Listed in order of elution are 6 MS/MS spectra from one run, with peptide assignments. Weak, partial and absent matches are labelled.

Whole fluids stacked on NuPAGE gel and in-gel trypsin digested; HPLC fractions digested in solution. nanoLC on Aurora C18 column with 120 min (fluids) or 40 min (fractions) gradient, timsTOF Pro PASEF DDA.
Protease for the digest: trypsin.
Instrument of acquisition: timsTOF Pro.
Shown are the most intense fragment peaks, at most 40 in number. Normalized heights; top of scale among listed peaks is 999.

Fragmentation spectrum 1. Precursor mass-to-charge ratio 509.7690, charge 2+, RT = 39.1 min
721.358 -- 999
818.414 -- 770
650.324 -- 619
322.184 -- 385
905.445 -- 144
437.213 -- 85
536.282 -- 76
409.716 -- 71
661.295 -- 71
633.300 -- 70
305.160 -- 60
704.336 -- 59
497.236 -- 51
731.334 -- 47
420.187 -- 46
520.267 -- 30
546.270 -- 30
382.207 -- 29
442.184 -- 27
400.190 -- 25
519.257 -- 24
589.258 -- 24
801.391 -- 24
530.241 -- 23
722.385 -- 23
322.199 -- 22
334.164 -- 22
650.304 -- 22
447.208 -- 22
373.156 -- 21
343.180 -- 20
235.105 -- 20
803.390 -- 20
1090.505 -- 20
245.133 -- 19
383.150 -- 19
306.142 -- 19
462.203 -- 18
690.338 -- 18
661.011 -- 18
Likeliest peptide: LSPANVDFR (confidence 99%)
Backbone bonds with an ion: 7 of 8
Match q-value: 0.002
Residues whose order the peaks leave open: F8-R9
Fragment annotation:
ion	m/z
y2-NH3	305.160
y2	322.184
int(PANV)	382.207
y3-NH3	420.187
y3	437.213
int(PANVD)	497.236
y4-NH3	519.257
y4	536.282
y5-NH3	633.300
y5	650.324
y6-NH3	704.336
y6	721.358
y7-NH3	801.391
y7	818.414
y8	905.445

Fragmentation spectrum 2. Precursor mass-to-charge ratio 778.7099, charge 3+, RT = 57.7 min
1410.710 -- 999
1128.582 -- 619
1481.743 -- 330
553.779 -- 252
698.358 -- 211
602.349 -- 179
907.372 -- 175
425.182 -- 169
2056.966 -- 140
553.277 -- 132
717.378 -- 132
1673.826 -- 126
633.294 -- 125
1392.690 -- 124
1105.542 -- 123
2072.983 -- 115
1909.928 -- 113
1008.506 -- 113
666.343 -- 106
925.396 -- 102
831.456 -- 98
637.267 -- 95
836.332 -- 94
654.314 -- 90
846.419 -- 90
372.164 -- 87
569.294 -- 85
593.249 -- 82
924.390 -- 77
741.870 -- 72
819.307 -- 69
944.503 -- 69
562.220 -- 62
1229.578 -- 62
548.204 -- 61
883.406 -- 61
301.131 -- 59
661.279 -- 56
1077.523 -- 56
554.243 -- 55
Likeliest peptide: FNYQNWAPGQPSNYNHGVIK (confidence 90%)
Backbone bonds with an ion: 6 of 19
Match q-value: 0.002
Residues whose order the peaks leave open: F1-N2, Q4-W6, P8-Q10, P11-S12, N13-K20
Fragment annotation:
ion	m/z
int(NW)	301.131
int(NWA)	372.164
b3	425.182
b6-NH3	836.332
b7-NH3	907.372
b7	924.390
y8	944.503
y10	1128.582
y13-H2O	1392.690
y13	1410.710
y14	1481.743
y17	1909.928
y18	2072.983

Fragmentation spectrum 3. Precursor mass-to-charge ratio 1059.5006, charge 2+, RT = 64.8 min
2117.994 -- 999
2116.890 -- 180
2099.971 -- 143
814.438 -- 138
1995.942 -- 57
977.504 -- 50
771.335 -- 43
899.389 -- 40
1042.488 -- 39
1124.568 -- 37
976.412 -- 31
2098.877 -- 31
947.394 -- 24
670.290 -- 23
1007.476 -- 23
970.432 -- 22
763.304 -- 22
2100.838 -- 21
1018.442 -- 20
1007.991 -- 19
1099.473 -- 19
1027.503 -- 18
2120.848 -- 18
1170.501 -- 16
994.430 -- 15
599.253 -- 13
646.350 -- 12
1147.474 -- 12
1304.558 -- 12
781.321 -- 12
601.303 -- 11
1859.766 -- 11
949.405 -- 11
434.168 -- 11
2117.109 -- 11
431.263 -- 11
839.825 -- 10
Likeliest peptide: QSAM(ox)SIM(ox)NVFYPAGASGLNK (confidence 90%)
Backbone bonds with an ion: 7 of 19
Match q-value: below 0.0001
Residues whose order the peaks leave open: Q1-M4, S5-M7, N8-V9, P12-A13, G14-S16, G17-K20
Fragment annotation:
ion	m/z
y4	431.263
b4	434.168
y7	646.350
b7-H2O	763.304
b7	781.321
y9	814.438
b9-H2O	976.412
y10	977.504
b9	994.430
precursor-CH4SO^2+	1027.503
y11	1124.568
b11	1304.558
precursor	2117.994

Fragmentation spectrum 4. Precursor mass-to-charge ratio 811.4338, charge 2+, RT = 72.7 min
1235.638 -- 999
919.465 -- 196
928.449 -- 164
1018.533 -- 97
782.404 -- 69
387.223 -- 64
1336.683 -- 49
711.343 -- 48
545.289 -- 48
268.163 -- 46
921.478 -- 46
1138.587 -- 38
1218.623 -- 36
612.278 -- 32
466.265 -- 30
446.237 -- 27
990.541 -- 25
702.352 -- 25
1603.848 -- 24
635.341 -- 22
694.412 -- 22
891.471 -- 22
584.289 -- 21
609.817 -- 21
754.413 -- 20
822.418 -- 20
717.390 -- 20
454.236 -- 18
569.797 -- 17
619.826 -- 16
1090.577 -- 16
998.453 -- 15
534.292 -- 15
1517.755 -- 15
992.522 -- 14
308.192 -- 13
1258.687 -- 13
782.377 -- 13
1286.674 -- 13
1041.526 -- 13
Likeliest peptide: SVVTPKELFSQVC(cam)K (confidence 50%)
Fragment annotation:
ion	m/z
b3-H2O	268.163
b4	387.223
b5-H2O	466.265
y9^2+	569.797
y9	1138.587
y10-NH3	1218.623
y10	1235.638
y11	1336.683

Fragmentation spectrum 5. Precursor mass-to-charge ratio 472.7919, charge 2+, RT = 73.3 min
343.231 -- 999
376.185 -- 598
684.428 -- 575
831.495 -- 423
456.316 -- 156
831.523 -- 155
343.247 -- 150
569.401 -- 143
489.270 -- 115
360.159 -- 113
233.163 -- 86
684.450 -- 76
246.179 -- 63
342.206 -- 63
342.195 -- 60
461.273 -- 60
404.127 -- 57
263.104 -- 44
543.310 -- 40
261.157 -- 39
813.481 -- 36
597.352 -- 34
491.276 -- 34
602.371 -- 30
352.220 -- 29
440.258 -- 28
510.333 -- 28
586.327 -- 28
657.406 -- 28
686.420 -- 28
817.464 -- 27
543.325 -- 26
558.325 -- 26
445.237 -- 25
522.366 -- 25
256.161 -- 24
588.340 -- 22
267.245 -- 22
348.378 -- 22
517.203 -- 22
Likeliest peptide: IFDLLPVK (confidence 95%)
Backbone bonds with an ion: 6 of 7
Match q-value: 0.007
Residues whose order the peaks leave open: V7-K8
Fragment annotation:
ion	m/z
a2	233.163
y2	246.179
b2	261.157
y3	343.231
b3	376.185
y4	456.316
a4	461.273
b4	489.270
y5	569.401
y6	684.428
y7-H2O	813.481
y7	831.495

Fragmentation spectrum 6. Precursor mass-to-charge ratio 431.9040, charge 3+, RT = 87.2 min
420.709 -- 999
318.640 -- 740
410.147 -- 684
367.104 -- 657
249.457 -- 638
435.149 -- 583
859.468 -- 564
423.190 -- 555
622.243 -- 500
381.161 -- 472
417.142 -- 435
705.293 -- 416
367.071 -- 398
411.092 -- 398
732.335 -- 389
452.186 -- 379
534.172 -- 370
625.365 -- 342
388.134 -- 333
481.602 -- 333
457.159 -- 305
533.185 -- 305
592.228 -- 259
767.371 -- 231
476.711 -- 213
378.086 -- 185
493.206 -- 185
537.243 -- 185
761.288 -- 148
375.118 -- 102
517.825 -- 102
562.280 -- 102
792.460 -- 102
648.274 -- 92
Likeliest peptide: VAAVLNGAM(ox)YLR (confidence 30%)
Fragment annotation:
ion	m/z
y7^2+	420.709
b7	625.365